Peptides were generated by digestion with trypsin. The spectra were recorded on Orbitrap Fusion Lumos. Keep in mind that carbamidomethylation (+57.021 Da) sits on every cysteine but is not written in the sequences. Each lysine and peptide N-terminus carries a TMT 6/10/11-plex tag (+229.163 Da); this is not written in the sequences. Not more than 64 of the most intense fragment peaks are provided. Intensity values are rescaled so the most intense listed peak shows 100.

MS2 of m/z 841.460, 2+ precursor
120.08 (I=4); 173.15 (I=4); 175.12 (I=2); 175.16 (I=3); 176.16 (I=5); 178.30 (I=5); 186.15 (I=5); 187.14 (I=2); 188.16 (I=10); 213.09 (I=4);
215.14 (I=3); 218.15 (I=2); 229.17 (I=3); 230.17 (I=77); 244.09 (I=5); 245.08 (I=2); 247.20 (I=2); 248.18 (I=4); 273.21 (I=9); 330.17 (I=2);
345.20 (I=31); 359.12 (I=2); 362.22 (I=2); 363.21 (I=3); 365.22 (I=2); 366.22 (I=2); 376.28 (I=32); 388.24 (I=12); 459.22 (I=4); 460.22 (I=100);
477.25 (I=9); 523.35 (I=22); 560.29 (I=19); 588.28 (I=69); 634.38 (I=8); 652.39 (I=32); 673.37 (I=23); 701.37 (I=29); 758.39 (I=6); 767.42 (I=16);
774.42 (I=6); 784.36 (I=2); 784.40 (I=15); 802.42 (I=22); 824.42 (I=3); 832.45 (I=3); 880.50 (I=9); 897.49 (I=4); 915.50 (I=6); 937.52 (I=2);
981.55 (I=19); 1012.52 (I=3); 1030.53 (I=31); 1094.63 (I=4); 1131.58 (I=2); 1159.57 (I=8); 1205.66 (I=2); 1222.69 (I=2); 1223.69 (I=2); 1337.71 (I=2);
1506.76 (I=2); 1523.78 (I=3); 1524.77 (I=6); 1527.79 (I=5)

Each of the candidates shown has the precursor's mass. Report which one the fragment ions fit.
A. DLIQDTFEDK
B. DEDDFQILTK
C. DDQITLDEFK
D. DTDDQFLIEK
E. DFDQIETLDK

Option: C; peptide: DDQITLDEFK. b and y ion matches: 5 for A, 3 for B, 17 for C, 3 for D and 3 for E.

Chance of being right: 0.99
Peak assignments:
ion	m/z
y1	376.28
y2	523.35
y3	652.39
y4	767.42
y5	880.50
y6	981.55
y7	1094.63
y8	1222.69
y9	1337.71
b1	345.20
b2	460.22
b3	588.28
b4	701.37
b5	802.42
b6	915.50
b7	1030.53
b8	1159.57
y3-18	634.38
y8-17	1205.66
b5-18	784.40
b6-18	897.49
b7-18	1012.52
a3	560.29
a4	673.37
a5	774.42
a8	1131.58
precursor-18^2	832.45
int(IT-28)	187.14
int(IT)	215.14
int(DQ)	244.09
int(DE)	245.08
int(TLD)	330.17
immonium F	120.08
intact tag	230.17
y8 iso1	1223.69